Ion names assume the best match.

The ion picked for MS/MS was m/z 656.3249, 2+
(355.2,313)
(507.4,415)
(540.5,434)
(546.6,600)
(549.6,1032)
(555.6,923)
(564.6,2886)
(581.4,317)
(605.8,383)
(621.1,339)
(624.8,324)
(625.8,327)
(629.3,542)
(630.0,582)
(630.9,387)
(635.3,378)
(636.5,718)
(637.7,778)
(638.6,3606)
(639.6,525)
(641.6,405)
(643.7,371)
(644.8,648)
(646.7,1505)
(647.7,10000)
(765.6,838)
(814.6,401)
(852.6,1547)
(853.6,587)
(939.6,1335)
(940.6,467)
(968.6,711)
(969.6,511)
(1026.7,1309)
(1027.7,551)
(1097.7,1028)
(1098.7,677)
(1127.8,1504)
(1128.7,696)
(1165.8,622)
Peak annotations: 507.4 [y4] | 555.6 [y10-H2O++] | 564.6 [y10++] | 621.1 [y11++] | 636.5 [y5] | 647.7 [p-H2O++] | 765.6 [y6] | 852.6 [y7] | 853.6 [y7 iso1] | 939.6 [y8] | 940.6 [y8 iso1] | 1026.7 [y9] | 1027.7 [y9 iso1] | 1127.8 [y10] | 1128.7 [y10 iso1] | 1165.8 [b11]
First choice: ALTSSSEENFVK
Confidence: 99%
Modified residues: none
Formula: C56H90N14O22
Calculated mass: 1310.6354 Da
Precursor error: -0.1 ppm
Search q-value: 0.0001

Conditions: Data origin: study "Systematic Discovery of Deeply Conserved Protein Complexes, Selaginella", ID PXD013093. The sample was taken from Selaginella moellendorffii. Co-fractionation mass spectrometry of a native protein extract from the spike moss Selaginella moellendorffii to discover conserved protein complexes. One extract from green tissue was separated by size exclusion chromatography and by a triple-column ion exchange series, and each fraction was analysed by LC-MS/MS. Sample details: run type: fraction series; material: green tissue; extract: native protein extract, size exclusion chromatography; fraction: SEC fraction 20. The protein sample was treated with trypsin for digestion. MS used: Orbitrap Fusion Lumos. Fragment m/z values are accurate only to about 0.5.